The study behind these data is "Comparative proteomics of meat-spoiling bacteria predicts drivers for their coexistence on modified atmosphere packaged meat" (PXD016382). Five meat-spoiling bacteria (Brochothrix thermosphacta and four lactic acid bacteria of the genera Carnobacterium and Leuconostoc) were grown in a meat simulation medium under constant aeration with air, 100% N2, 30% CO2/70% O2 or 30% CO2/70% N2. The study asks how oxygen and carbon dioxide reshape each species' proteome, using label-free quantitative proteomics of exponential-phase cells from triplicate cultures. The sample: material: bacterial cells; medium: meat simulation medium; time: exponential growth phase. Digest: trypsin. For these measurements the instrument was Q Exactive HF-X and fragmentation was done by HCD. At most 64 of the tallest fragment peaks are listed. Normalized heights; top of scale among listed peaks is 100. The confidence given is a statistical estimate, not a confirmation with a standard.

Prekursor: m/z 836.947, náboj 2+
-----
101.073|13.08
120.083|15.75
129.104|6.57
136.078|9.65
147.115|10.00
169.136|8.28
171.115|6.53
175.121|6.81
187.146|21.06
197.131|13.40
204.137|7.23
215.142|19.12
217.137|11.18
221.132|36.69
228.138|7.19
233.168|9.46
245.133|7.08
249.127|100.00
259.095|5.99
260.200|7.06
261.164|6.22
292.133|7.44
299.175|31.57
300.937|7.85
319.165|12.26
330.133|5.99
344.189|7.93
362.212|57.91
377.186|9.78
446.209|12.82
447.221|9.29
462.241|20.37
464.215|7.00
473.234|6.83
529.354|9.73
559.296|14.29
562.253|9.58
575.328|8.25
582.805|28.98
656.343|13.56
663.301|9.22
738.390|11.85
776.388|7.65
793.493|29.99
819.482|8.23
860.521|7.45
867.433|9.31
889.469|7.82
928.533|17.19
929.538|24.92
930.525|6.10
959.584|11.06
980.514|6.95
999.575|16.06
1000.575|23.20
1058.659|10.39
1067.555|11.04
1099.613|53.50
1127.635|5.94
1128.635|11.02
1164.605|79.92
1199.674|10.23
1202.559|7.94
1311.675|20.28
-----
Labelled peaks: 147.115 -> y1 | 738.390 -> y7 | 867.433 -> y8 | 980.514 -> y9 | 1067.555 -> y10 | 1164.605 -> y11 | 582.805 -> y11²⁺ | 1311.675 -> y12 | 656.343 -> y12²⁺ | 249.127 -> b2 | 362.212 -> b3 | 129.104 -> y1-H2O | 221.132 -> a2 | 171.115 -> internal IG | 217.137 -> internal FP-CO | 228.138 -> internal NI | 233.168 -> internal FI-CO | 245.133 -> internal FP | 261.164 -> internal FI | 120.083 -> immonium F | 136.078 -> immonium Y
Peptide: TFIFPSLESGNIGYK, 99%
Formula: C79H117N17O23
Calculated mass: 1671.8508 Da
Backbone bonds with an ion: 8 of 14
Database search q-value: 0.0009
Precursor neutral mass: 1671.879 Da
Peptide ends: one end was not made by the enzyme
Order not shown by the fragments: T1-F2, S9-Y14